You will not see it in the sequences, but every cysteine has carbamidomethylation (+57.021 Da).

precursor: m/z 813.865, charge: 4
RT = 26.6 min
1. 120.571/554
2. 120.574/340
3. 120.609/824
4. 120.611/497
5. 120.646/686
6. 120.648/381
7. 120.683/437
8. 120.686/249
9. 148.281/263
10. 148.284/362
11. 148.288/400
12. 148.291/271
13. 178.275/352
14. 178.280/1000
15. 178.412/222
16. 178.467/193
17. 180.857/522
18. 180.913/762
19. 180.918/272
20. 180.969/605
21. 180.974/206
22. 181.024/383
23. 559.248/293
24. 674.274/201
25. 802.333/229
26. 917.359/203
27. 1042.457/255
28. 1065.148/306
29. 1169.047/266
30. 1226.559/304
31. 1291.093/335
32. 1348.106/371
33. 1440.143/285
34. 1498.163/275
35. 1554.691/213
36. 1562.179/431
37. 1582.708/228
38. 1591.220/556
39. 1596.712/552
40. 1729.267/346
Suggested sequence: EREHQASQEAQQQQQQQGLSDQDSPDEK (low)
Labelled peaks:
- z5+, 559.248
- z6+, 674.274
- z7+, 802.333
- z8+, 917.359
- c20++, 1169.047
- c21++, 1226.559
- c23++, 1348.106
- c25++, 1440.143
- c27++, 1562.179

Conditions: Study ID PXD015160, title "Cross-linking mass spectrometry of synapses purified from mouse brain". The sample derives from Mus musculus. Cross-linking mass spectrometry of mouse hippocampal synaptosomes cross-linked with DSSO to map synaptic protein complexes. Three biologically independent replicates were analysed, each fractionated by strong cation exchange. Sample conditions: material: hippocampal synaptosomes; treatment: DSSO cross-linking. Digestion protease: trypsin. Acquisition: ETD on LTQ Orbitrap.